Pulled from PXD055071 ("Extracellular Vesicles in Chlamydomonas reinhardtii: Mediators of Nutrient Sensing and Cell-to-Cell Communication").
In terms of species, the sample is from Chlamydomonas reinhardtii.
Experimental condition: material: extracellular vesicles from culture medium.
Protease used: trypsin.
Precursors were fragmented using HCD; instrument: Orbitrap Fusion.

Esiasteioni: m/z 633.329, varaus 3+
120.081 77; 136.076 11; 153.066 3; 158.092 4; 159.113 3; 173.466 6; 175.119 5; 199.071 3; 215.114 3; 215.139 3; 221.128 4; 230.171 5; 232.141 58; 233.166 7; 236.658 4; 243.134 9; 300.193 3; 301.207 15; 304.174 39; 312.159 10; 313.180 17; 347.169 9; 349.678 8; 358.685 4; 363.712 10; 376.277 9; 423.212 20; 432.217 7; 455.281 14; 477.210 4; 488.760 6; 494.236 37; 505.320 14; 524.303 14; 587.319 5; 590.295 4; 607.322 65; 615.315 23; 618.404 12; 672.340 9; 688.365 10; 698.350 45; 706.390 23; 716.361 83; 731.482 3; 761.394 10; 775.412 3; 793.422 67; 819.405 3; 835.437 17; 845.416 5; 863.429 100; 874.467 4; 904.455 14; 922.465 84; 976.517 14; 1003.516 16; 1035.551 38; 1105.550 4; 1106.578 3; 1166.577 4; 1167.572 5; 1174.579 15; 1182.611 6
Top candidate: [+229.1629]-APGC[+57.0215]TFIESVLFDGR (confident)
PTMs: a TMT 6/10/11-plex tag on the N-terminus and carbamidomethylation on C4; Elemental formula: C82[13C]4H133N20[15N]O25S; Matched intensity: 77%; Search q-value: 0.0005; Protein match: Uncharacterized protein (CHLRE_10g433800v5, A0A2K3DA14); Protein positions: 491-505; Measured neutral mass: 1896.965 Da; Residues whose order the peaks leave open: P2-G3
Interpreted peaks:
120.081  imm F
158.092  y1-NH3+
175.119  y1+
215.114  y2-NH3+
215.139  int IE-CO
230.171  intact tag
232.141  y2+
243.134  int IE
300.193  int SVL
301.207  b1+
347.169  y3+
455.281  b3+
477.210  y4-NH3+
494.236  y4+
587.319  a4+
590.295  y5-NH3+
607.322  y5+
615.315  b4+
688.365  a5+
698.350  b5-H2O+
706.390  y6+
716.361  b5+
775.412  y7-H2O+
793.422  y7+
835.437  a6+
845.416  b6-H2O+
863.429  b6+
904.455  y8-H2O+
922.465  y8+
976.517  b7+
1035.551  y9+
1105.550  b8+
1174.579  b9-H2O+
1182.611  y10+